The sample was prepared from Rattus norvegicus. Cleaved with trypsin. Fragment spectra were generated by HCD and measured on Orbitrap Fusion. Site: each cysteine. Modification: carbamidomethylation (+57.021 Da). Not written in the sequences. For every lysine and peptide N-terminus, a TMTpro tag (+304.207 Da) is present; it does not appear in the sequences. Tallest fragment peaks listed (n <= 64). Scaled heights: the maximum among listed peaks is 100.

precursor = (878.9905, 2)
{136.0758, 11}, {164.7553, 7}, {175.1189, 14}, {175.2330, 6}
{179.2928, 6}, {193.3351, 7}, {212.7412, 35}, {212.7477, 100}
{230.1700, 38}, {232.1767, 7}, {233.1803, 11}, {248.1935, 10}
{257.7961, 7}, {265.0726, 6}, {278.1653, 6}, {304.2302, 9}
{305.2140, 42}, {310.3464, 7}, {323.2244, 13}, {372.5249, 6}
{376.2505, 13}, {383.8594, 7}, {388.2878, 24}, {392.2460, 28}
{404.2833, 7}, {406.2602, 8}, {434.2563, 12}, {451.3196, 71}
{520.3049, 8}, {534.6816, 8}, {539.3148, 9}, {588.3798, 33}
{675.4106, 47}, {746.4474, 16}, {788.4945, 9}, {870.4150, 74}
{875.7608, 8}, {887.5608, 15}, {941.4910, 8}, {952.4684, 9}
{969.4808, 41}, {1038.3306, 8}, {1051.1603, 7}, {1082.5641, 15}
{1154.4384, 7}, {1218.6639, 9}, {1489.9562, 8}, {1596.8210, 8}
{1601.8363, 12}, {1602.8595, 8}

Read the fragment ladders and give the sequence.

The neutral mass of the precursor (m/z 878.9905, 2+) is 1755.966 Da.

From the C-terminus, the y series, with water plus one proton (19.018) as its origin:
y1 451.3196: +432.3018 = K(+304.21)
y2 588.3798: +137.0602 = H
y3 675.4106: +87.0308 = S
y4 788.4945: +113.0839 = L/I
y5 887.5608: +99.0663 = V
y(n) 1218.6639: +331.1031 = an unread stretch
From the last y ion up to MH+: 538.31 = a gap (could be A + Y, or F + S, or H + P, after taking off the terminal +304.21, in either order)

b series | from N-terminus | start H+ (1.007):
b1 392.2460: +391.2387 = S with the terminal +304.21
b2 539.3148: +147.0688 = F
b(n) 870.4150: +331.1002 = an unread stretch
b(n) 969.4808: +99.0658 = V
b(n) 1082.5641: +113.0833 = L/I
Subtract the last b ion from the whole peptide (MH+, less water): 656.40 = an unread stretch

Result: SF<331.1002>VLSHK, incomplete where a mass is shown. Any L could be I.

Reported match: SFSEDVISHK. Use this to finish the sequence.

Gap 331.1002 -> SED (331.102)
Peptide mass: 1755.965 Da (calculated).

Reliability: near certain
Assigned peaks:
451.3196	y(1) +K
588.3798	y(2) +H
675.4106	y(3) +S
788.4945	y(4) +I
887.5608	y(5) +V
1218.6639	y(8) +SED
392.2460	b(1) +S
539.3148	b(2) +F
870.4150	b(5) +SED
969.4808	b(6) +V
1082.5641	b(7) +I
941.4910	a(6)
305.2140	whole tag